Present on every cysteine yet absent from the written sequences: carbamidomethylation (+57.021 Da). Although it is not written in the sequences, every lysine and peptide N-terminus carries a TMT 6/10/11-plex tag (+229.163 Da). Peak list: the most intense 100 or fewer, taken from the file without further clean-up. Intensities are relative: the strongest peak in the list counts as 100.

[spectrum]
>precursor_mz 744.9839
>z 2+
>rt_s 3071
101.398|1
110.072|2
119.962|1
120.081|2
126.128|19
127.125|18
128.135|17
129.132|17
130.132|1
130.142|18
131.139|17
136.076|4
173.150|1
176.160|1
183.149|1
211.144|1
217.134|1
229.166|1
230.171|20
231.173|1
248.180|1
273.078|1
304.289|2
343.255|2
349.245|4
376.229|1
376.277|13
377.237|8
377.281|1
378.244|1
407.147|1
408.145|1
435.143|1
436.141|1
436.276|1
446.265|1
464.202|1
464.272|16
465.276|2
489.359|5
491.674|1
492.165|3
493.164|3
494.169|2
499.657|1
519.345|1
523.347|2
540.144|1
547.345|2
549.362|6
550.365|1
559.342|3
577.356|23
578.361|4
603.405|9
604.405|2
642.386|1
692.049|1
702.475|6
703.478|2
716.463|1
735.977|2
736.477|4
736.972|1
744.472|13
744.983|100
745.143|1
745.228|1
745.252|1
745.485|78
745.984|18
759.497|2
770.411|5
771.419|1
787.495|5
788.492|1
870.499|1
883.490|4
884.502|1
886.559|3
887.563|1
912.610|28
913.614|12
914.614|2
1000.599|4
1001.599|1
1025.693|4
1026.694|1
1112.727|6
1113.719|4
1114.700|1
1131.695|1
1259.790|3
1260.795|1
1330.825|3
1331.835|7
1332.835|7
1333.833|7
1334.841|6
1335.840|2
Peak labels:
744.983,precursor^2+
912.610,y6
577.356,b3
230.171,tag ion
126.128,reporter
127.125,reporter
130.142,reporter
131.139,reporter
129.132,reporter
128.135,reporter
464.272,b2
376.277,y1
913.614,y6 isotope
603.405,y3
377.237,b1
1112.727,y8
549.362,a3
702.475,y4
787.495,b5
489.359,y2
578.361,b3 isotope
349.245,a1
736.477,precursor-NH3^2+
1000.599,b7
1025.693,y7
559.342,b3-H2O
886.559,b6
120.081,imm(F)
465.276,b2 isotope
914.614,y6 2nd isotope
735.977,precursor-H2O^2+
604.405,y3 isotope
759.497,a5
703.478,y4 isotope
436.276,a2
183.149,int. LP-CO
1001.599,b7 isotope
887.563,b6 isotope
788.492,b5 isotope
550.365,a3 isotope
736.972,precursor-NH3^2+ isotope
211.144,int. LP
377.281,y1 isotope
446.265,b2-H2O
378.244,b1 isotope
1026.694,y7 isotope
231.173,tag ion isotope
130.132,reporter
ID: FSLPIVNLK
Est. probability: 0.99
Modifications: only the fixed ones; Molecular formula: C66[13C]8H123N13[15N]2O16; Precursor error: +3.4 ppm; Bond coverage: 7 of 8; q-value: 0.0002; Organism: Rattus norvegicus; Precursor neutral mass: 1487.953 Da

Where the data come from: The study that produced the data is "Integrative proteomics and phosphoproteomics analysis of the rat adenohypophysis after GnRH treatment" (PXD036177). The sample derives from Rattus norvegicus. Conditions of this sample: material: adenohypophysis; multiplexed conditions: negative control and GnRH (gonadorelin) treated. The digest was prepared with trypsin. Instrument and fragmentation method: Q Exactive HF, HCD.